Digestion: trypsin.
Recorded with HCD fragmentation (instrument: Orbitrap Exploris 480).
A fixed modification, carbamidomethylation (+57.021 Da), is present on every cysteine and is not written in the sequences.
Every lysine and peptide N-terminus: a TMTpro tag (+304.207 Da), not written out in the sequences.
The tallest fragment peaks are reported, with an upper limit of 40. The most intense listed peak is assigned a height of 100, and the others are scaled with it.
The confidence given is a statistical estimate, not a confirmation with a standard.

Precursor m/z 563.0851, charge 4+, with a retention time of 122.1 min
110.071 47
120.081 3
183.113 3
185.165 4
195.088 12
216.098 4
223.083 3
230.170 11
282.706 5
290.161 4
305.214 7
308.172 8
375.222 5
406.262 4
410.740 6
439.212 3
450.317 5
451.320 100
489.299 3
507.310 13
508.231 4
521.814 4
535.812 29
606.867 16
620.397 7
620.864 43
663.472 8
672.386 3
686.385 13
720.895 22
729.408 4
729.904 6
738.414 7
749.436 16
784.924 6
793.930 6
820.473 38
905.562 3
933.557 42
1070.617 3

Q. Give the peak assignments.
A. y1 (451.320) | H immonium (110.071) | b9(2+) (620.864) | b6 (933.557) | b5 (820.473) | b7(2+) (535.812) | b11-H2O(2+) (720.895) | b4 (749.436) | b2 (507.310) | b10(2+) (686.385) | internal-HG (195.088) | internal-IHG (308.172) | y3 (663.472) | b3 (620.397) | intact tag (305.214) | b11(2+) (729.904) | b12-H2O(2+) (784.924) | b12(2+) (793.930) | y2(2+) (282.706) | b1 (406.262) | internal-SQ (216.098) | b2-H2O (489.299) | a6 (905.562) | internal-HGLM (439.212) | b7 (1070.617)

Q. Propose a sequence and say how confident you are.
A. TTIEAIHGLMSQVIK - firm

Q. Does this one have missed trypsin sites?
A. No missed cleavages.

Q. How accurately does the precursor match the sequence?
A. The deviation from the calculated m/z of 563.0850 is +0.1 ppm.

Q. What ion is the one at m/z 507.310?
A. m/z 507.310 corresponds to b2, i.e. the first 2 residues (TT), charge 1+.

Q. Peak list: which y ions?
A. y1, y2 and y3.